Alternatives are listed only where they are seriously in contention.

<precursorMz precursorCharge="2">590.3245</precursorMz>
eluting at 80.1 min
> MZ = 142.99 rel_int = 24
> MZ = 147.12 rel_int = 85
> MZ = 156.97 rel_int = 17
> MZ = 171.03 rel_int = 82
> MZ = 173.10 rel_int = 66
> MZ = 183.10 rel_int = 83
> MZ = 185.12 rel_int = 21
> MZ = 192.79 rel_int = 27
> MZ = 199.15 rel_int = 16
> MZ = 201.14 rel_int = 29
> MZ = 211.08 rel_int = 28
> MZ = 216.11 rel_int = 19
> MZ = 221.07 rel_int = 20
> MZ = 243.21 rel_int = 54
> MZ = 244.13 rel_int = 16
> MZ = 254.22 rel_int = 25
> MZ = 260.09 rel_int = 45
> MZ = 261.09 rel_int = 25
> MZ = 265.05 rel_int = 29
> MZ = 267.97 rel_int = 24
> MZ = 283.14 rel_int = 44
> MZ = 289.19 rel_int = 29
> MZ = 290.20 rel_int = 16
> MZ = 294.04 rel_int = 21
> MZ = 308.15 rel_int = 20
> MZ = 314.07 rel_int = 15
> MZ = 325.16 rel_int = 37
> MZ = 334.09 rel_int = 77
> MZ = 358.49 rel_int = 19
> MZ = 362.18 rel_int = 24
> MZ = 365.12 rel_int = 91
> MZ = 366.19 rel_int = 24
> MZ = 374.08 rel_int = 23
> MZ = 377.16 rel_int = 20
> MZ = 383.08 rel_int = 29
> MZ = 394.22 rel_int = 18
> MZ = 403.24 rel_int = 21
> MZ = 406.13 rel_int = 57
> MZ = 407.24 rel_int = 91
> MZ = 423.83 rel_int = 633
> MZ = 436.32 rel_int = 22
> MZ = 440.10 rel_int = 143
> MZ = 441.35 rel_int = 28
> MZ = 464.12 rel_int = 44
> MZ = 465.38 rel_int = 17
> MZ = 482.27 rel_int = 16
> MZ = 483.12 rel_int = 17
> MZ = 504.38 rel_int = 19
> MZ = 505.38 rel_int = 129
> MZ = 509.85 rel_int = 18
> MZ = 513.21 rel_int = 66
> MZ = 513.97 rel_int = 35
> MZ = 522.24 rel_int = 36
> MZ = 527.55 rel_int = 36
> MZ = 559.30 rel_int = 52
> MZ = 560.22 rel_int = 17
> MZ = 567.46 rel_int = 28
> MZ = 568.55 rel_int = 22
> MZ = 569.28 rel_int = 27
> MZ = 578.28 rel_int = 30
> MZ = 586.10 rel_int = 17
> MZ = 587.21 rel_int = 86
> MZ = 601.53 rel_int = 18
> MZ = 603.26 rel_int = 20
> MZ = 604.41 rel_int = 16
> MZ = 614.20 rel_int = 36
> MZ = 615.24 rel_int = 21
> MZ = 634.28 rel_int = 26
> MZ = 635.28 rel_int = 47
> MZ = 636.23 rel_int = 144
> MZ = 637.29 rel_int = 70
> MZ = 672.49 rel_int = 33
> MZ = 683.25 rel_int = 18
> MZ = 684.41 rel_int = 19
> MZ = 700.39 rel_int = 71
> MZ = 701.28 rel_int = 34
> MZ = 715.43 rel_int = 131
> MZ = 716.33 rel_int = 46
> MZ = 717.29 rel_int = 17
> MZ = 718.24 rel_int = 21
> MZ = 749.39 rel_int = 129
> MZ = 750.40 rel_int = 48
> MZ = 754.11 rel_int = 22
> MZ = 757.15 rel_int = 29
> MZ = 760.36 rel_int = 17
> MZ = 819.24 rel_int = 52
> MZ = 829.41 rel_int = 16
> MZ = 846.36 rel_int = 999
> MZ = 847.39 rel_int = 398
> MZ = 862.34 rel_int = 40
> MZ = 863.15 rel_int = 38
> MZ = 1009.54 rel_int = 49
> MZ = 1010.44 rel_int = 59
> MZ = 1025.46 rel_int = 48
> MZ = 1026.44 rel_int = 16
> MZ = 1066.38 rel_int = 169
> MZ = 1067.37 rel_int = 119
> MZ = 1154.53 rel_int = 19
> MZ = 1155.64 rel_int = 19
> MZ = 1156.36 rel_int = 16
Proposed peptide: LGYPINDFLK - 99%
Matched intensity: 55% | Bond coverage: 9 of 9 | Protein match: GTP diphosphokinase (HMPREF0389_00469, D6GSB2) | Location: 499-508 | Species: Filifactor alocis | Neutral mass: 1178.634 Da | Residues whose order the peaks leave open: none
Peaks accounted for: y1 = 147.12, y2 = 260.09, y3 = 407.24, y4 = 522.24, y5 = 636.23, y6 = 749.39, y7 = 846.36, y7++ = 423.83, y8 = 1009.54, y8++ = 505.38, y9 = 1066.38, b2 = 171.03, b3 = 334.09, a2 = 142.99, a4 = 403.24, y5 isotope = 637.29, y6 isotope = 750.40, y7 isotope = 847.39, y9 isotope = 1067.37

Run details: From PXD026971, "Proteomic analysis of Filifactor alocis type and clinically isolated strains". Derived from Filifactor alocis. The sample: material: cells; medium: fastidious anaerobe agar; time: 3 days; extract: tryptic digest (PreOmics iST). Cleaved with trypsin. Spectra from Orbitrap Fusion, fragmentation method HCD. Fragment tolerance: 0.5 m/z.